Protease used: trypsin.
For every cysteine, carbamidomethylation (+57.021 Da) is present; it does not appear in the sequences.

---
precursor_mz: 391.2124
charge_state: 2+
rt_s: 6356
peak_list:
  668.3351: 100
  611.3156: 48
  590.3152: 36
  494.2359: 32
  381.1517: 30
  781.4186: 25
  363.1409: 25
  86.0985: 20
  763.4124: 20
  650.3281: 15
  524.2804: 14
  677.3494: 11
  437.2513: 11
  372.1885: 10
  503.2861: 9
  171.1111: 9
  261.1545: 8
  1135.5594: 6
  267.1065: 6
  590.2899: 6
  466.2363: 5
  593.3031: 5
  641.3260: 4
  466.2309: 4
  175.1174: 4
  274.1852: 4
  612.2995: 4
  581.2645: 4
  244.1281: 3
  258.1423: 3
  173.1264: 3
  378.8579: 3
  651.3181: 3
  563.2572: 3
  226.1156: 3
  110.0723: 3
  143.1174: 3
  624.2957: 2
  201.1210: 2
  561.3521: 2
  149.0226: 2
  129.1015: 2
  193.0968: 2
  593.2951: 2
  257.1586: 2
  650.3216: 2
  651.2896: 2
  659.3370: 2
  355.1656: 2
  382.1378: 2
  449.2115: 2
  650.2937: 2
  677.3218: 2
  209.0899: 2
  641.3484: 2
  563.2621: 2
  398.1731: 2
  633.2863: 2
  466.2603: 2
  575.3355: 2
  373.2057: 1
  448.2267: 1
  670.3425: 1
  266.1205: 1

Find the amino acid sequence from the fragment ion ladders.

With m/z 391.2124 and charge 2+, the precursor has a neutral mass of 780.410 Da.

For the y series, read from the C-terminus and start from water plus a proton (19.018):
y1 175.1174: +156.0996 = R
y2 274.1852: +99.0678 = V
y3 437.2513: +163.0661 = Y
y4 524.2804: +87.0291 = S
y5 611.3156: +87.0352 = S
y6 668.3351: +57.0195 = G
Whole peptide (MH+) minus the last y ion: 113.08 = L/I

With a proton (1.007) as the starting point, the b ladder from the N-terminus reads:
b2 171.1111: +170.1038 = a gap that may be A + V, or G + L/I (this step gives no order)
b3 258.1423: +87.0312 = S

The matching peptide is LGSSYVR; 780.413 Da is its calculated mass. The mass differences alone cannot distinguish L from I.

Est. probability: 99%
Ions assigned: [(86.0985, "immonium L/I"), (143.1174, "a2+"), (171.1111, "b2+"), (175.1174, "y1+"), (257.1586, "y2-NH3+"), (258.1423, "b3+"), (274.1852, "y2+"), (437.2513, "y3+"), (524.2804, "y4+"), (593.3031, "y5-H2O+"), (611.3156, "y5+"), (650.3281, "y6-H2O+"), (651.3181, "y6-NH3+"), (668.3351, "y6+"), (781.4186, "parent+")]